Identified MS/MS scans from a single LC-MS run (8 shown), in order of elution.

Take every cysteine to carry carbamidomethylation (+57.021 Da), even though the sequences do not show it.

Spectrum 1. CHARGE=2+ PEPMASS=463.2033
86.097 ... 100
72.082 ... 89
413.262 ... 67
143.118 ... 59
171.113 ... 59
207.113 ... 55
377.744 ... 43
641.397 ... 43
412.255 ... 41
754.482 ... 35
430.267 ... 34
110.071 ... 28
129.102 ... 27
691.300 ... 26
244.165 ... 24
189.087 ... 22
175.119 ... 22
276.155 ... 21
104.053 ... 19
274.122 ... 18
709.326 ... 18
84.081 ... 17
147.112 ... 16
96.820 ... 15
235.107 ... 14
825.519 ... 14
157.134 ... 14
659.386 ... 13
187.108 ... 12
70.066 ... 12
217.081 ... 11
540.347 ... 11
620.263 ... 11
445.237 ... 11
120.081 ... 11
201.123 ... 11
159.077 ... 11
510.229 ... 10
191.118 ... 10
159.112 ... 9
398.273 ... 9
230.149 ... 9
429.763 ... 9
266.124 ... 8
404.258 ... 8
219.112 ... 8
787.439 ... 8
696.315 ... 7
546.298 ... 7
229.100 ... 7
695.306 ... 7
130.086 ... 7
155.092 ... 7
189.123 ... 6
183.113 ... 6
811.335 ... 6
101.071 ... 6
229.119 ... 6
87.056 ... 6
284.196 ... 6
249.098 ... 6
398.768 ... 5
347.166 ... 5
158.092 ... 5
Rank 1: SEGGTGFDR
Confidence: fairly confident
Alternatives: none in contention
Fragment annotation: immonium F = 120.08 | y1-NH3 = 158.09 | y1 = 175.12 | a2 = 189.09 | b2 = 217.08 | y7 = 709.33

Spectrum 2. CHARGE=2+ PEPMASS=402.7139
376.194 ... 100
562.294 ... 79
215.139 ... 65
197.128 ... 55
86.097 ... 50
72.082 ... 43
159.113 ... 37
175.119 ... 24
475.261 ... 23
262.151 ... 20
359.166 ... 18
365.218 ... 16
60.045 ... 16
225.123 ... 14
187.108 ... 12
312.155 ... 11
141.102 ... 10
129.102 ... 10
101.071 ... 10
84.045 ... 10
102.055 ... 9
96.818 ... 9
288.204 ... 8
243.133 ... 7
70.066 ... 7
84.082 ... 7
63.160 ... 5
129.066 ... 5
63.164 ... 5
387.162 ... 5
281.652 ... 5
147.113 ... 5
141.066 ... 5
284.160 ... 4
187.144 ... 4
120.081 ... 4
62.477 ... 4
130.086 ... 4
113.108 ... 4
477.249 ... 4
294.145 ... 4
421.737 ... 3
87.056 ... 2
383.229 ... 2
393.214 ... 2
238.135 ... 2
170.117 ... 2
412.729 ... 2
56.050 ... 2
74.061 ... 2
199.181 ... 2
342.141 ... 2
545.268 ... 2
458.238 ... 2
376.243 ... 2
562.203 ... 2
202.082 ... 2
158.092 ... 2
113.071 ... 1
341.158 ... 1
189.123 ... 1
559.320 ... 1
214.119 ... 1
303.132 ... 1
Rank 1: ELSVNSR
Confidence: confident
Alternatives: none in contention
Fragment annotation: immonium S = 60.05 | immonium V = 72.08 | immonium E-H2O = 84.05 | immonium L/I = 86.10 | immonium N = 87.06 | a1 = 102.06 | y1-NH3 = 158.09 | int SV-CO = 159.11 | y1 = 175.12 | int SV = 187.11 | int NS = 202.08 | int VN = 214.12 | a2 = 215.14 | b2-H2O = 225.12 | y4++ = 238.14 | b2 = 243.13 | y2 = 262.15 | y5++ = 281.65 | b3-H2O = 312.16 | y3-NH3 = 359.17 | y3 = 376.19 | y4-NH3 = 458.24 | y4 = 475.26 | y5-NH3 = 545.27 | y5 = 562.29

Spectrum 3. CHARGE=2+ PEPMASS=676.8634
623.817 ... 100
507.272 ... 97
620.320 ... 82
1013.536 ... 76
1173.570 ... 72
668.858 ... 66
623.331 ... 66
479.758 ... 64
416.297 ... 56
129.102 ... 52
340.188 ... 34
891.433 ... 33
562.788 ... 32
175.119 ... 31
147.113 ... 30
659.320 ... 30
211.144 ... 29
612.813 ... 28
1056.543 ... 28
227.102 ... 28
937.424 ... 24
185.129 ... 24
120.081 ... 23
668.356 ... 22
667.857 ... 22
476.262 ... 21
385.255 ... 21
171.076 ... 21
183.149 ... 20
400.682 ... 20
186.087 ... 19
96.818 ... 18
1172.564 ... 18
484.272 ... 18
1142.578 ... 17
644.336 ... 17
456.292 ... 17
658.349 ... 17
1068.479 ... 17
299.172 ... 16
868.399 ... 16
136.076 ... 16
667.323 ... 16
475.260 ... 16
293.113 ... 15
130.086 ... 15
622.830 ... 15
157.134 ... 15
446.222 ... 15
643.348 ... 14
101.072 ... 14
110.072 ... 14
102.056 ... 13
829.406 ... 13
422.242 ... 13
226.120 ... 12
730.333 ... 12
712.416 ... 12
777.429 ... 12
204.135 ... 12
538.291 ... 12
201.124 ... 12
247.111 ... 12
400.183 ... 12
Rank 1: LPEPQQEDLRK
Confidence: confident
Alternatives: none in contention
Fragment annotation: immonium Q = 101.07 | immonium E = 102.06 | y1-H2O = 129.10 | y1-NH3 = 130.09 | y1 = 147.11 | a2 = 183.15 | b2 = 211.14 | b3 = 340.19 | y3 = 416.30 | y8++ = 507.27 | y9-H2O++ = 562.79 | y10++ = 620.32 | precursor-H2O++ = 667.86 | precursor-H2O++ iso1 = 668.36 | b8 = 937.42 | y8 = 1013.54 | y9 = 1142.58

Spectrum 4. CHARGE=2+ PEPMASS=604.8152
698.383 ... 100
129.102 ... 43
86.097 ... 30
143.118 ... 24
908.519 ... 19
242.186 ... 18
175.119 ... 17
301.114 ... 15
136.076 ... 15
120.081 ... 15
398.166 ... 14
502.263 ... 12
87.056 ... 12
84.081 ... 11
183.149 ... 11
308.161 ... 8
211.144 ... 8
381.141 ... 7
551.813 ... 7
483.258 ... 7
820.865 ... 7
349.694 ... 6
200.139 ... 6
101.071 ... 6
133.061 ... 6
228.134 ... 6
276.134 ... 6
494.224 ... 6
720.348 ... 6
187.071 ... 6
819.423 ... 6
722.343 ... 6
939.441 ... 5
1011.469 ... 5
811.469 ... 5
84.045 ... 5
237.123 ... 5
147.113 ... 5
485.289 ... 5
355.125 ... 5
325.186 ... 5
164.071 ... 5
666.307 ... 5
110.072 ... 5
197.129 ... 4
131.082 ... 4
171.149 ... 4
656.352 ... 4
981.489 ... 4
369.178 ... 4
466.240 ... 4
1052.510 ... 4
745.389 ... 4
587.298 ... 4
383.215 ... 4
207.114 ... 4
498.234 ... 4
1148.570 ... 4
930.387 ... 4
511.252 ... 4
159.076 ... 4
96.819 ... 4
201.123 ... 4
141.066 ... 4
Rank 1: ADNPLPVPTER
Confidence: confident
Alternatives: none in contention
Fragment annotation: immonium E-H2O = 84.05 | immonium L/I = 86.10 | immonium N = 87.06 | a2 = 159.08 | y1 = 175.12 | int PL-CO = 183.15 | b2 = 187.07 | int PV = 197.13 | int PL = 211.14 | b3 = 301.11 | int NPL = 325.19 | y6++ = 349.69 | b4-NH3 = 381.14 | b4 = 398.17 | a5 = 483.26 | b5-NH3 = 494.22 | y4 = 502.26 | b5 = 511.25 | y6 = 698.38 | y7 = 811.47 | y8 = 908.52

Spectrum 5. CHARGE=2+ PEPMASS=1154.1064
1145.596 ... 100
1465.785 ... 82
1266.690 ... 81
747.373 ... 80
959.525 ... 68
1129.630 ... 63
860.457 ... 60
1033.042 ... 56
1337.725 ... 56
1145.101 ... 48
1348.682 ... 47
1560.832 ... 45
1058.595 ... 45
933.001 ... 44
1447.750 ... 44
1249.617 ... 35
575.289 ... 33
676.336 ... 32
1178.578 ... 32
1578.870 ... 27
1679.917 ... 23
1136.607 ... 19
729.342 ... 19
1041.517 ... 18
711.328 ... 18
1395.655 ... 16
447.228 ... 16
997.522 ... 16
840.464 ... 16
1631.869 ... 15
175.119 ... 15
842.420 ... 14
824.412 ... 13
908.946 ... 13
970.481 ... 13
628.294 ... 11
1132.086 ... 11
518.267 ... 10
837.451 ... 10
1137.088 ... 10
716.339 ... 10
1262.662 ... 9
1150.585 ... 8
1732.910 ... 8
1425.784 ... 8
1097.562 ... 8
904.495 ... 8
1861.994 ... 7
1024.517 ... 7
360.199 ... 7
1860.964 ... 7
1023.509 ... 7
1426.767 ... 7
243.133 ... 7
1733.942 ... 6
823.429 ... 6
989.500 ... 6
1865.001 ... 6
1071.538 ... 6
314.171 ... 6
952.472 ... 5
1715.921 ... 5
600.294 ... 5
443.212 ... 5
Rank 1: IEAEGQTIQAHAVVIATGASANR
Confidence: confident
Alternatives: none in contention
Fragment annotation: y1 = 175.12 | b2 = 243.13 | b3 = 314.17 | y3 = 360.20 | b4 = 443.21 | y4 = 447.23 | y5 = 518.27 | y6 = 575.29 | a6 = 600.29 | b6 = 628.29 | y7 = 676.34 | b7-H2O = 711.33 | b7 = 729.34 | y8 = 747.37 | b8-H2O = 824.41 | y17++ = 840.46 | b8 = 842.42 | y9 = 860.46 | y18++ = 904.50 | y19++ = 933.00 | b9-H2O = 952.47 | y10 = 959.53 | b9 = 970.48 | y20++ = 997.52 | b10-H2O = 1023.51 | b10-H2O iso1 = 1024.52 | y21++ = 1033.04 | b10 = 1041.52 | y11 = 1058.60 | y22++ = 1097.56 | y12 = 1129.63 | precursor-H2O++ = 1145.10 | precursor-NH3++ = 1145.60 | a11 = 1150.59 | b11 = 1178.58 | b12 = 1249.62 | y13 = 1266.69 | y14 = 1337.73 | b13 = 1348.68 | b14 = 1447.75 | y15 = 1465.79 | b15 = 1560.83 | y16 = 1578.87 | b16 = 1631.87 | y17 = 1679.92 | b17 = 1732.91 | b19 = 1860.96 | y19 = 1865.00

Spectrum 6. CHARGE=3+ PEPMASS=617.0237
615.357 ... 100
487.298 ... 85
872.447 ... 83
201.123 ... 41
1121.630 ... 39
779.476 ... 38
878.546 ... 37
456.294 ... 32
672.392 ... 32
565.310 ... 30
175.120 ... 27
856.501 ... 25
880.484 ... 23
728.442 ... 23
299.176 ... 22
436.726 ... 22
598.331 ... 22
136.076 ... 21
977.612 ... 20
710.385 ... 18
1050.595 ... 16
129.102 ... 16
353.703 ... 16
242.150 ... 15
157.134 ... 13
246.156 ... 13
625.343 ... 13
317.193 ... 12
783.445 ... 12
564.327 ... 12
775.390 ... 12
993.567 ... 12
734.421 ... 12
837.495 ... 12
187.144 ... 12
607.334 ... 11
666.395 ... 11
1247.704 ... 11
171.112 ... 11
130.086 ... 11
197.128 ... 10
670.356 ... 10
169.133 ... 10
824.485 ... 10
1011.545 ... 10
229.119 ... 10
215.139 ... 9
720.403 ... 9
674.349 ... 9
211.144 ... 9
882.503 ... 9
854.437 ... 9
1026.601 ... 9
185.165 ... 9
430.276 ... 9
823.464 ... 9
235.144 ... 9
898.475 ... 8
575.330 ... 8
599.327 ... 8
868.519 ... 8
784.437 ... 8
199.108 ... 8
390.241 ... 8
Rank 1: EGRPLLLVVPTLEEAGR
Confidence: fairly confident
Alternatives: none in contention
Fragment annotation: y1 = 175.12 | b7++ = 390.24 | y8++ = 436.73 | b6 = 666.40 | y6 = 674.35 | y7 = 775.39 | b7 = 779.48 | y8-H2O = 854.44 | y8 = 872.45 | b8 = 878.55 | b9 = 977.61

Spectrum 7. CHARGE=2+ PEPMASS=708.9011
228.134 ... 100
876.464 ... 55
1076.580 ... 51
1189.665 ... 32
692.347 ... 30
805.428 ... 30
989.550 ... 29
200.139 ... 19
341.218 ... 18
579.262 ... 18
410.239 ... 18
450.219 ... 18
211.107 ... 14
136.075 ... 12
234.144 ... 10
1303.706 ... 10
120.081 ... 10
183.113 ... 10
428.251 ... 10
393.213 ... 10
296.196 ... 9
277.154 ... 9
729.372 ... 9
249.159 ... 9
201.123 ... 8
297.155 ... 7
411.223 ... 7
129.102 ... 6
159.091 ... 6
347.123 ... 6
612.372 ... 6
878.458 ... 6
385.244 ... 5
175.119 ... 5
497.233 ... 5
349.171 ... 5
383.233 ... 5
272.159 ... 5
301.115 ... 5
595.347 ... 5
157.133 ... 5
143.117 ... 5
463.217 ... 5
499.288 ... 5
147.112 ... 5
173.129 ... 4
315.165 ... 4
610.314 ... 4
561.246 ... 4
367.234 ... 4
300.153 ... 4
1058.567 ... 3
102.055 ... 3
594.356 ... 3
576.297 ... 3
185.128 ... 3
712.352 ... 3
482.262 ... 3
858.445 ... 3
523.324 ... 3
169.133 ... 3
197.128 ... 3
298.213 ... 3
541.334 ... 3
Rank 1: INLSLALLETDSK
Confidence: confident
Alternatives: none in contention
Fragment annotation: immonium E = 102.06 | y1-H2O = 129.10 | y1 = 147.11 | int LA-CO = 157.13 | int LS-CO = 173.13 | int LS-H2O = 183.11 | int LA = 185.13 | a2 = 200.14 | int LS = 201.12 | b2-NH3 = 211.11 | b2 = 228.13 | y2 = 234.14 | int SLA = 272.16 | int NLS-H2O = 297.16 | int LAL = 298.21 | int NLS = 315.17 | b3 = 341.22 | y3 = 349.17 | int LSLA = 385.24 | b4-H2O = 410.24 | b4-NH3 = 411.22 | b4 = 428.25 | y4 = 450.22 | b5-H2O = 523.32 | b5 = 541.33 | y5-H2O = 561.25 | y5 = 579.26 | b6-H2O = 594.36 | b6 = 612.37 | y6 = 692.35 | y7 = 805.43 | y8 = 876.46 | y9 = 989.55 | y10-H2O = 1058.57 | y10 = 1076.58 | y11 = 1189.67 | y12 = 1303.71

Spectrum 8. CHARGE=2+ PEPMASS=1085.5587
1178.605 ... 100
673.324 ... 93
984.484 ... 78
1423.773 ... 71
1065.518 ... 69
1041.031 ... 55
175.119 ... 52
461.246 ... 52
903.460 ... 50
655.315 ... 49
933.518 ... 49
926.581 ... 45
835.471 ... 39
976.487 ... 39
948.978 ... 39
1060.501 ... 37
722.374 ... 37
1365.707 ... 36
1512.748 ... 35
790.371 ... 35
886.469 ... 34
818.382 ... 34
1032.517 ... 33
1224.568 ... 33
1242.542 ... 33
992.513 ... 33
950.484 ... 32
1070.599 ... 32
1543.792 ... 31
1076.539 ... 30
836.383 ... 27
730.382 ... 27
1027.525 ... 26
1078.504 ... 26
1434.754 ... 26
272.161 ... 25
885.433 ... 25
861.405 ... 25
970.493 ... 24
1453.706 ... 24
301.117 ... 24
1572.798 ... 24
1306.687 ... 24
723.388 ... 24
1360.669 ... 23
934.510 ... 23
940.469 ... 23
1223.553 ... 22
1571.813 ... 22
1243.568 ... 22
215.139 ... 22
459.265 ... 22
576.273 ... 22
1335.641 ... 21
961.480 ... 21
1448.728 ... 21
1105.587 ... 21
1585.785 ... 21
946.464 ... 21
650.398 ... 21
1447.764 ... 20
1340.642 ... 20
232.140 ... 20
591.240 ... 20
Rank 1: VSVGLEHIDDIKADFEQALA
Confidence: confident
Alternatives: none in contention
Fragment annotation: b7 = 722.37 | b8 = 835.47 | b17-NH3++ = 940.47 | b17++ = 948.98 | b9 = 950.48 | b18++ = 984.48 | y9 = 992.51 | y19-NH3++ = 1027.53 | b19-NH3++ = 1032.52 | b19++ = 1041.03 | b10 = 1065.52 | precursor-H2O++ = 1076.54 | y10 = 1105.59 | b11 = 1178.61 | b12 = 1306.69 | y12 = 1335.64 | y13 = 1448.73 | y14 = 1585.79

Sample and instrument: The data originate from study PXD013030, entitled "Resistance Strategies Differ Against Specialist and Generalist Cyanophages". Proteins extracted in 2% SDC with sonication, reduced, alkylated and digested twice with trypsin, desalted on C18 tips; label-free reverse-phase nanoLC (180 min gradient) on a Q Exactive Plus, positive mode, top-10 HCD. The protein sample was treated with trypsin for digestion. The fragments were produced by HCD.